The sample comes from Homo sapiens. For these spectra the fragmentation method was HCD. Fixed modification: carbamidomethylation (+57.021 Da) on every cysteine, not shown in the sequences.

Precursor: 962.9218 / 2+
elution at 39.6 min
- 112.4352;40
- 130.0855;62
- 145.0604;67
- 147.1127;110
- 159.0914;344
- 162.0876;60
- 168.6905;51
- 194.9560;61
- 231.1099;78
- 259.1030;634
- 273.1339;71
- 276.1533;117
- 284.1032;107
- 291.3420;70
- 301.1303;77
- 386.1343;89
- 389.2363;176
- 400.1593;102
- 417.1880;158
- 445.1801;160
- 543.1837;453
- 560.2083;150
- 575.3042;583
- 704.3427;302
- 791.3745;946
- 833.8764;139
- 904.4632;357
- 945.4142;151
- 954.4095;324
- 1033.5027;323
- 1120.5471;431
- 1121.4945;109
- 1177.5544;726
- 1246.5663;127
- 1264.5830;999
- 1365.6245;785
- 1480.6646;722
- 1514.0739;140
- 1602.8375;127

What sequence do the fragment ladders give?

The uncharged mass of the precursor at m/z 962.9218 (2+) is 1923.829 Da.

In the y series, reading runs from the C-terminus and begins at water plus a proton (19.018):
y1 147.1127: +128.0949 = K
y2 276.1533: +129.0406 = E
y3 389.2363: +113.0830 = L/I
y ion 575.3042: +186.0679 = a gap (could be W, or A + D, or E + G, in either order)
y ion 704.3427: +129.0385 = E
y ion 791.3745: +87.0318 = S
y ion 904.4632: +113.0887 = L/I
y ion 1033.5027: +129.0395 = E
y ion 1120.5471: +87.0444 = S
y ion 1177.5544: +57.0073 = G
y ion 1264.5830: +87.0286 = S
y ion 1365.6245: +101.0415 = T
y ion 1480.6646: +115.0401 = D
Remaining mass between the last y ion and MH+: 444.17 = a gap, left open

Here is the b series, read from the N-terminus and starting from a proton (1.007):
b2 145.0604: +144.0531 = a gap (could be G + S, in either order)
b3 259.1030: +114.0426 = N
b4 445.1801: +186.0771 = W
b5 560.2083: +115.0282 = D

What the steps support is <gap 144.0531>NWDTSGSELSE<gap 186.0679>LEK; they leave the rest open. L stands for leucine or isoleucine, which have the same mass.

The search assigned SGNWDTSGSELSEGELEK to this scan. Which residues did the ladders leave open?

144.0531: SG, 144.053 by calculation
186.0679: GE, 186.064 by calculation
Calculated mass 1923.833 Da; observed 1923.829 Da.

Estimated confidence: 99%
Interpreted peaks:
147.1127  y1
276.1533  y2
389.2363  y3
575.3042  y5
704.3427  y6
791.3745  y7
904.4632  y8
1033.5027  y9
1120.5471  y10
1177.5544  y11
1264.5830  y12
1365.6245  y13
1480.6646  y14
833.8764  y15++
145.0604  b2
259.1030  b3
445.1801  b4
560.2083  b5
130.0855  y1-NH3
1246.5663  y12-H2O
543.1837  b5-NH3
231.1099  a3
417.1880  a4
954.4095  parent-NH3++
273.1339  internal NW-CO
301.1303  internal NW
159.0914  Imm-W